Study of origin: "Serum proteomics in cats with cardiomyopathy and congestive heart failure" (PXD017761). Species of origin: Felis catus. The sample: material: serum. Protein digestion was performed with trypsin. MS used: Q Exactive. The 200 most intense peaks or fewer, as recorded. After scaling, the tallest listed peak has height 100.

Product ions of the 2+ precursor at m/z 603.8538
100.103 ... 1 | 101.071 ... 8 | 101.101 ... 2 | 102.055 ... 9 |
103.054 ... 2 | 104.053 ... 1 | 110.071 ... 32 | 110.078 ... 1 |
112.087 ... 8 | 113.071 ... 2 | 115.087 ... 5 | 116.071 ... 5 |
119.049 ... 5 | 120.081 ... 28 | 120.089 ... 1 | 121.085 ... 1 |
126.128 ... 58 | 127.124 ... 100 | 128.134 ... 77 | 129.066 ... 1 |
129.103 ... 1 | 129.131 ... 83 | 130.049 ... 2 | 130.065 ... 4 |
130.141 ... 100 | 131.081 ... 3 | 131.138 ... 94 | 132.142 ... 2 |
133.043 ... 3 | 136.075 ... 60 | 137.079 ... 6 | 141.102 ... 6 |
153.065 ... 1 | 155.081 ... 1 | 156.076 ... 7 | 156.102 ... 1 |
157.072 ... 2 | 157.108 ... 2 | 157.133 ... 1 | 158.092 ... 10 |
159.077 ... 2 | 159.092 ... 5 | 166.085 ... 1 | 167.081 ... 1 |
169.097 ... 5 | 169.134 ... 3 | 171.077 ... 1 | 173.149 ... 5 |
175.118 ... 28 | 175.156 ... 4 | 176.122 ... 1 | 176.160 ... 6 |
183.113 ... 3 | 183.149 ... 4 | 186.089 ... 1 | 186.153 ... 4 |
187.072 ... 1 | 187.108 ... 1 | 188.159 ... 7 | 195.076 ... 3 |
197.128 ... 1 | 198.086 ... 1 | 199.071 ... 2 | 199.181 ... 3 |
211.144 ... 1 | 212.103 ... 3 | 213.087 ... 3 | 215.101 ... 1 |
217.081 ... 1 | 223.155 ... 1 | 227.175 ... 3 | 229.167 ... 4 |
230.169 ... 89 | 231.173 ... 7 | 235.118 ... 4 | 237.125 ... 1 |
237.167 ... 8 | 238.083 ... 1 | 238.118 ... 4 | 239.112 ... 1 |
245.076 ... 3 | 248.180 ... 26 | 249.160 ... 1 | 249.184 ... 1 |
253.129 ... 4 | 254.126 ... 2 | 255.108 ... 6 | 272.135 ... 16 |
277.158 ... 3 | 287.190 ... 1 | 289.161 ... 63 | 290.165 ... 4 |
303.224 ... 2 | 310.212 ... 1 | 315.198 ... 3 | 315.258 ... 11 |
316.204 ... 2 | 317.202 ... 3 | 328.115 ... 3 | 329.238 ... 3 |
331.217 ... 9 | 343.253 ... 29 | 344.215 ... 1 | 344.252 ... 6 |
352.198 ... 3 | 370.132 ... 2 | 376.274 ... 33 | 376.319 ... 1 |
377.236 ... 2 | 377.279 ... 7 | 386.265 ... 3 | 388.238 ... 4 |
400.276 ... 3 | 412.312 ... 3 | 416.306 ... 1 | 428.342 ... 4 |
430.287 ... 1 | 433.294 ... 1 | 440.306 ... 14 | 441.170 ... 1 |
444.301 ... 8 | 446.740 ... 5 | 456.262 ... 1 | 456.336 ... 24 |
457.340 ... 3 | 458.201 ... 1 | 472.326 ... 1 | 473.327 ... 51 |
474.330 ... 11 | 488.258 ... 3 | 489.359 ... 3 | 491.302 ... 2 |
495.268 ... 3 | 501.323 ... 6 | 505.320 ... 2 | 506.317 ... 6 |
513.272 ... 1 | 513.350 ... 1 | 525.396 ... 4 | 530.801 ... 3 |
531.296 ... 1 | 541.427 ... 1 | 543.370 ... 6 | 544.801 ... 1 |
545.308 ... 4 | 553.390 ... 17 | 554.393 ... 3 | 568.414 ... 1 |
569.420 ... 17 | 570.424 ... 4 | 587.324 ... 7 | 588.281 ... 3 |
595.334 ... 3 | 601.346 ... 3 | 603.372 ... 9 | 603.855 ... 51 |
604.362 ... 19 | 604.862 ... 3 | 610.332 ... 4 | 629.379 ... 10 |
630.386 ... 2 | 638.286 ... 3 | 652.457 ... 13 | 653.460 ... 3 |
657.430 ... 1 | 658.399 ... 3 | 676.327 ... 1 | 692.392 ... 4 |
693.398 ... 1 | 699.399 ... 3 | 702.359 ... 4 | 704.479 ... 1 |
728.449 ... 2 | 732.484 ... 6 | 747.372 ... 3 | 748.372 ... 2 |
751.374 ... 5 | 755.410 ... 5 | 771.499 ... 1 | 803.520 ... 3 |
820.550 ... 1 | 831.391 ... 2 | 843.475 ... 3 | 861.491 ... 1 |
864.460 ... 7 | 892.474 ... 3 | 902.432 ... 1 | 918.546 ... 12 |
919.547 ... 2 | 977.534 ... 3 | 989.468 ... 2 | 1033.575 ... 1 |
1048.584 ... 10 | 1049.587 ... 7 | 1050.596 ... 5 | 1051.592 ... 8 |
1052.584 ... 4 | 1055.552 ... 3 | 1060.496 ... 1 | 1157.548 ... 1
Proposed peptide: [TMT6plex]-LLIYAN[Deamidated]NR
Confidence: 0.99
Elemental formula: C52[13C]4H92N13[15N]O15 | Calculated monoisotopic mass: 1205.6971 Da | Share of listed intensity explained: 60% | Cleavages seen: 7 of 7 | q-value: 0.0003 | Order not fixed by the main ion series: none
Ion assignments:
112.087 → R-NH3 immonium
126.128 → reporter ion
127.124 → reporter ion
128.134 → reporter ion
129.131 → reporter ion
130.141 → reporter ion
131.138 → reporter ion
132.142 → reporter ion iso1
136.075 → Y immonium
137.079 → Y immonium iso1
157.108 → y1-H2O
158.092 → y1-NH3
175.118 → y1
176.122 → y1 iso1
230.169 → tag ion
231.173 → tag ion iso1
238.118 → y4^2
272.135 → y2-NH3
289.161 → y2
290.165 → y2 iso1
315.258 → a1
343.253 → b1
428.342 → a2
456.336 → b2
457.340 → b2 iso1
458.201 → y4-NH3
541.427 → a3
569.420 → b3
570.424 → b3 iso1
595.334 → prec-NH3^2
603.855 → prec^2
604.362 → prec^2 iso1
604.862 → prec^2 iso2
638.286 → y5
732.484 → b4
751.374 → y6
803.520 → b5
864.460 → y7
918.546 → b6
919.547 → b6 iso1